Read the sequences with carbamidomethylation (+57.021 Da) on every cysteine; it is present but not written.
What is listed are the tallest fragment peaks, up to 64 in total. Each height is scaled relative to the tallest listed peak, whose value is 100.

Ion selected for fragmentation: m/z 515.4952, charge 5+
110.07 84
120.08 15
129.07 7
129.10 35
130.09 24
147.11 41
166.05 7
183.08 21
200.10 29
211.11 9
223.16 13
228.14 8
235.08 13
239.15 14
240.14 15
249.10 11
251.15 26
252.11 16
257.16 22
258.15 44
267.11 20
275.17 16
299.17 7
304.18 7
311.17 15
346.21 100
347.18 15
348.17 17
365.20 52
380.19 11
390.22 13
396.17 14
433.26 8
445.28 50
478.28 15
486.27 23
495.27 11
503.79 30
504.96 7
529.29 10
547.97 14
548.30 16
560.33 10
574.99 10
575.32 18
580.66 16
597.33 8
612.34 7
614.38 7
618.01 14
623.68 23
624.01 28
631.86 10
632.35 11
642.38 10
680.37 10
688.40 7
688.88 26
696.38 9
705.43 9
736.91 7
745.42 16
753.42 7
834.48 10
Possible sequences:
* LNHIFRPQIEQIIHEFLVAQK: 0.99
Molecular formula: C120H189N33O30; Mass error: +4.6 ppm; Cleavages seen: 14 of 20; Protein: Biorientation of chromosomes in cell division protein 1-like 2 (BOD1L2, Q8IYS8); Taxon: Homo sapiens; Order not fixed by the main ion series: L1-N2, F5-Q8, E10-Q11, F16-L17
Fragment matches: y1 +K = 147.11, y2 +Q = 275.17, y3 +A = 346.21, y4 +V = 445.28, y6 +FL = 705.43, y7 +E = 834.48, y8^2 +H = 486.27, b2 +LN = 228.14, b3 +H = 365.20, b4 +I = 478.28, b8^2 = 503.79, b9^2 +I = 560.33, b11^2 +EQ = 688.88, b12^2 +I = 745.42, b14^3 +IH = 580.66, b15^3 +E = 623.68, y1-H2O = 129.10, y1-NH3 = 130.09, y2-H2O = 257.16, y2-NH3 = 258.15, b2-NH3 = 211.11, b3-H2O = 347.18, b3-NH3 = 348.17, b8-NH3^2 = 495.27, b11-NH3^2 = 680.37, b12-NH3^2 = 736.91, int(AQ) = 200.10, int(HE-H2O) = 249.10, int(HI) = 251.15, int(NH) = 252.11, int(HE) = 267.11, int(VAQ) = 299.17, int(FR) = 304.18, int(IHE) = 380.19, int(FRPQ) = 529.29, imm H = 110.07, imm F = 120.08, b15^3 isotope = 624.01

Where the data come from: The sample comes from Homo sapiens. Proteolysis was carried out with trypsin. How were the ions fragmented? By HCD.